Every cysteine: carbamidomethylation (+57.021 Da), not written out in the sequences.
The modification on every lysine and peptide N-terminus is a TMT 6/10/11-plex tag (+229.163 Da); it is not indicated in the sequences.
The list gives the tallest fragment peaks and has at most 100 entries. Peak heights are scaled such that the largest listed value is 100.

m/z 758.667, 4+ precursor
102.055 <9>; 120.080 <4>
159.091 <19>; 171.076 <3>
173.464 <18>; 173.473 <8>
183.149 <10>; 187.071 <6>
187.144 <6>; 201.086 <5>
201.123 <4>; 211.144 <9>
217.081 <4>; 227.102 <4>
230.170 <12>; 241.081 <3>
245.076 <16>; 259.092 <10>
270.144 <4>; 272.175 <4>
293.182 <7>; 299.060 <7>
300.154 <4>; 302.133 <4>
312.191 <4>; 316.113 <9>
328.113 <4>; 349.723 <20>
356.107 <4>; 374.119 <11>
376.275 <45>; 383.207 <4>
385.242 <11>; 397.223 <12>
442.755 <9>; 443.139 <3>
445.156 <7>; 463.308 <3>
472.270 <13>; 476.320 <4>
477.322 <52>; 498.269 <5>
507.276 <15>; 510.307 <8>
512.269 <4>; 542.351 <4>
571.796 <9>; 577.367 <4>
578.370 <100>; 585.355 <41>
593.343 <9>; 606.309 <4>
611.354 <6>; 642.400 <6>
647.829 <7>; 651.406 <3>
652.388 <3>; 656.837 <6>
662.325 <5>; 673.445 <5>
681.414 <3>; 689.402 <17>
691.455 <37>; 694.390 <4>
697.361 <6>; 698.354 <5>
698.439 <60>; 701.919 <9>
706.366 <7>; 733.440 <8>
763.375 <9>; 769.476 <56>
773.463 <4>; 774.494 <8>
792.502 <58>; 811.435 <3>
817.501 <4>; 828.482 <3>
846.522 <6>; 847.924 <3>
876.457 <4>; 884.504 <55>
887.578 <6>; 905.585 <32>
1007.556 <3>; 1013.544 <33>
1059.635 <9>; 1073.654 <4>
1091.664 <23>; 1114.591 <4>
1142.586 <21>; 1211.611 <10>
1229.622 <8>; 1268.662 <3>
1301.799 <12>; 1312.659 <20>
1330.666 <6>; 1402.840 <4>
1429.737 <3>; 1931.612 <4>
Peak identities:
| m/z | ion |
|---|---|
| 376.275 | y1 |
| 477.322 | y2 |
| 578.370 | y3 |
| 691.455 | y4 |
| 792.502 | y5 |
| 905.585 | y6 |
| 1091.664 | y7 |
| 1301.799 | y9 |
| 651.406 | y9²⁺ |
| 1402.840 | y10 |
| 472.270 | b2 |
| 585.355 | b3 |
| 698.439 | b4 |
| 769.476 | b5 |
| 884.504 | b6 |
| 1013.544 | b7 |
| 1142.586 | b8 |
| 1229.622 | b9 |
| 1330.666 | b10 |
| 1429.737 | b11 |
| 673.445 | y4-H2O |
| 774.494 | y5-H2O |
| 887.578 | y6-H2O |
| 1073.654 | y7-H2O |
| 642.400 | y9-H2O²⁺ |
| 681.414 | b4-NH3 |
| 1211.611 | b9-H2O |
| 1312.659 | b10-H2O |
| 1114.591 | a8 |
| 183.149 | internal-PI-CO |
| 187.071 | internal-AD |
| 201.086 | internal-AE |
| 201.123 | internal-TV |
| 211.144 | internal-PI |
| 217.081 | internal-ES |
| 241.081 | internal-EE-H2O |
| 245.076 | internal-DE |
| 259.092 | internal-EE |
| 300.154 | internal-LAD |
| 302.133 | internal-AET |
| 312.191 | internal-TPI |
| 316.113 | internal-ADE |
| 356.107 | internal-DEE-H2O |
| 374.119 | internal-DEE |
| 397.223 | internal-PIW |
| 445.156 | internal-ADEE |
| 498.269 | internal-TPIW |
| 510.307 | internal-PIWL |
| 611.354 | internal-PIWLT |
| 102.055 | imm. E |
| 159.091 | imm. W |
| 230.170 | whole tag |
Peptide: QNLLADEESTVAETPIWLTLTTK [very high]
Molecular formula: C130[13C]8H225N29[15N]2O44 | Theoretical neutral mass: 3030.6531 Da | Backbone bonds with an ion: 19 of 22 | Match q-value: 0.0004 | Protein match: Uncharacterized protein (CTHT_0037280, G0S7X0) | Location: 47-69 | Protein's organism: Chaetomium thermophilum | Neutral mass: 3030.639 Da

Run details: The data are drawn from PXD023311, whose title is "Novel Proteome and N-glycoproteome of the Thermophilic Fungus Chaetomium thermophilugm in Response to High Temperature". Material from Thermochaetoides thermophila was analysed. Experimental condition: strain: CGMCC 3.17990; material: mycelium; medium: CCM medium; time: 3 days growth; temperature: 30, 50 and 55 °C mixed in one TMT set; fraction: 2. Enzyme used for proteolysis: trypsin. Fragmentation was carried out by HCD, with Q Exactive Plus as the instrument.